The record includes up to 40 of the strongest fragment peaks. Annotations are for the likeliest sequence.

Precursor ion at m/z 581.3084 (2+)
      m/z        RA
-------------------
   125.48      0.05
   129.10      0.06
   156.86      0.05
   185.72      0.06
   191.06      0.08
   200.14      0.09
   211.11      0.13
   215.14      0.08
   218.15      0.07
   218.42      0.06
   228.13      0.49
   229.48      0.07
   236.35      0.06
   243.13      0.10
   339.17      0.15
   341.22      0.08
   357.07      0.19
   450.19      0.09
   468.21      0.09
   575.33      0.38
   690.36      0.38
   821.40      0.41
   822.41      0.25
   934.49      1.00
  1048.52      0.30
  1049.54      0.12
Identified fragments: 934.49 is y7, 228.13 is b2, 821.40 is y6, 575.33 is y4, 690.36 is y5, 1048.52 is y8, 211.11 is b2-NH3, 200.14 is a2, 215.14 is int(LT), 341.22 is b3
Sequences that fit: {"INLMDWLTR": "confident, 99%"}
Mods: none
Formula: C52H84N14O14S
Calculated mass: 1160.6012 Da
Explained intensity: 68%
Cleavages seen: 5 of 8
From protein: Inhibitor of Bruton tyrosine kinase (LOC113505014, A0A7E5WT48)
Position in protein: 69-77
Species: Trichoplusia ni
Observed mass: 1160.602 Da

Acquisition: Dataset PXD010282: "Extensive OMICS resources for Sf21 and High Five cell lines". The study's record names Spodoptera frugiperda and Trichoplusia ni. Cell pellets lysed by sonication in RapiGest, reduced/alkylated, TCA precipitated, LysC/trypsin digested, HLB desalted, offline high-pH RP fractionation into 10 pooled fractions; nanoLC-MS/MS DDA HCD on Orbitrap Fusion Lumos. Recorded for this sample: strain: High Five; material: cells; extract: tryptic peptides, high pH reversed-phase prefractionated; method: MaxQuant Andromeda peak list, HCD FTMS. The digesting enzyme was trypsin. Peaks come from MaxQuant's processed lists, in which most multiply charged fragments are given as 1+.